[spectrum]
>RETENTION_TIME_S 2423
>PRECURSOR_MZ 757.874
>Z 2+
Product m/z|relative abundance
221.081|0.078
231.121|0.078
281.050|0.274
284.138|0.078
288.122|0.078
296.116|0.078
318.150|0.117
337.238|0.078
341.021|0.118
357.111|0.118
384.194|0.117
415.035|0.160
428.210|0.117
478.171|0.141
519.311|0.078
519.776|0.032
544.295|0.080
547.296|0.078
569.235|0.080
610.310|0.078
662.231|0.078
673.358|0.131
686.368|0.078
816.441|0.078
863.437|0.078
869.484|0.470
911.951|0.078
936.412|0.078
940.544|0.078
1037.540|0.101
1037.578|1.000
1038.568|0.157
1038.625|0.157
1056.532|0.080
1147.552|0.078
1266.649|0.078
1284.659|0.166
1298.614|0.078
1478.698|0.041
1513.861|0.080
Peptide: MVSC[Carbamidomethyl]PAPVVENGVR
Match probability: 0.90
Modified residues: carbamidomethylation on C4
Molecular formula: C63H107N19O20S2
Calculated monoisotopic mass: 1513.7381 Da
Matched intensity: 42%
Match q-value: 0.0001
Precursor neutral mass: 1513.733 Da
Stretches of unproven order: M1-V2, P5-A6, P7-V8, V9-R14
Explained peaks:
1037.578 → y10
869.484 → y8
1284.659 → y12
478.171 → b4
673.358 → y6
318.150 → b3
231.121 → b2
1266.649 → y12-H2O

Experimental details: Taxon: Oncorhynchus mykiss. Conditions of this sample: material: posterior intestinal mucosa; treatment: mock exposure (sterile tryptic soya broth); time: 3 days post exposure; extract: FASP tryptic digest. The digest was prepared with trypsin. The data come from TripleTOF 5600.